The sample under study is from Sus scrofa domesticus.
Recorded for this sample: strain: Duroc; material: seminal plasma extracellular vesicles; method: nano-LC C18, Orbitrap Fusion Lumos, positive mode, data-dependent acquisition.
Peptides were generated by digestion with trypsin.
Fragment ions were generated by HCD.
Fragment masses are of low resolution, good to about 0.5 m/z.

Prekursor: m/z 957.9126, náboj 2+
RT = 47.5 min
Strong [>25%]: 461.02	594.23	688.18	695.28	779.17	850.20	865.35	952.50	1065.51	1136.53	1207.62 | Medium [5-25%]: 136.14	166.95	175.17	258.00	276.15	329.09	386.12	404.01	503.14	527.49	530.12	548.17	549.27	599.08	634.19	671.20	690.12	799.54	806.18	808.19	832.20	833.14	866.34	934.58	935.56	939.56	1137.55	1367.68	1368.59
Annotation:
175.17 y1
258.00 b2-H2O
276.15 y2
386.12 b3-H2O
404.01 b3
461.02 b4
530.12 b5-H2O
548.17 b5
594.23 y5
690.12 b6-H2O
695.28 y6
779.17 b7
832.20 b8-H2O
833.14 b8-NH3
850.20 b8
865.35 y8
866.34 y8 iso1
952.50 y9
1065.51 y10
1136.53 y11
1137.55 y11 iso1
1207.62 y12
1367.68 y13
1368.59 y13 iso1
Peptide call: [Formyl]-SC[Carbamidomethyl]QGSC[Carbamidomethyl]AALSGLTGC[Carbamidomethyl]TTR 75%; or S[Formyl]C[Carbamidomethyl]QGSC[Carbamidomethyl]AALSGLTGC[Carbamidomethyl]TTR 10%
These differ only in where the modification sits.
Observed mass: 1913.811 Da